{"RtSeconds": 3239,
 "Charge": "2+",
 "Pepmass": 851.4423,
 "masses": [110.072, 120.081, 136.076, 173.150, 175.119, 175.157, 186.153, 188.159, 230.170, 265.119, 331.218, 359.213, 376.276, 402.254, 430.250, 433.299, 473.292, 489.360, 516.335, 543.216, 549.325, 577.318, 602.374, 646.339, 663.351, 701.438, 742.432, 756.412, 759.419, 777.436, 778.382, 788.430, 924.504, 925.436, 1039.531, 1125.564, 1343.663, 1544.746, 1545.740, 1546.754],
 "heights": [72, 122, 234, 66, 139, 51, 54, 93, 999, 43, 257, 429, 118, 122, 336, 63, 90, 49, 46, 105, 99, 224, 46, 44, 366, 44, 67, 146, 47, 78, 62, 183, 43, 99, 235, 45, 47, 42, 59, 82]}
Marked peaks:
y4	663.351
y5 +D	778.382
y8 +SLF	1125.564
y10 +AF	1343.663
b1 +[TMT6plex]-E	359.213
b2 +A	430.250
b3 +F	577.318
b5 +SL	777.436
b6 +F	924.504
b7 +D	1039.531
b9^2 +K[TMT6plex]D	756.412
b4-18	646.339
b5-18	759.419
a1	331.218
a2	402.254
a3	549.325
int. DK[TMT6plex]	473.292
imm. F	120.081
tag ion	230.170
Plausible peptides: {"[TMT6plex]-EAFSLFDK[TMT6plex]DGD": "confident, 99%"}
Modified residues: a TMT 6/10/11-plex tag on the N-terminus and a TMT 6/10/11-plex tag on K8
Mass error: +2.2 ppm
Cleavages seen: 7 of 10
Neutral mass: 1700.870 Da
Order not fixed by the main ion series: S4-L5, K8-D9, G10-D11

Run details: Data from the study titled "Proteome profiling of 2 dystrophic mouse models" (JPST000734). The biological source of the sample is Mus musculus. Cleavage enzyme: trypsin. These are HCD spectra acquired on Q Exactive.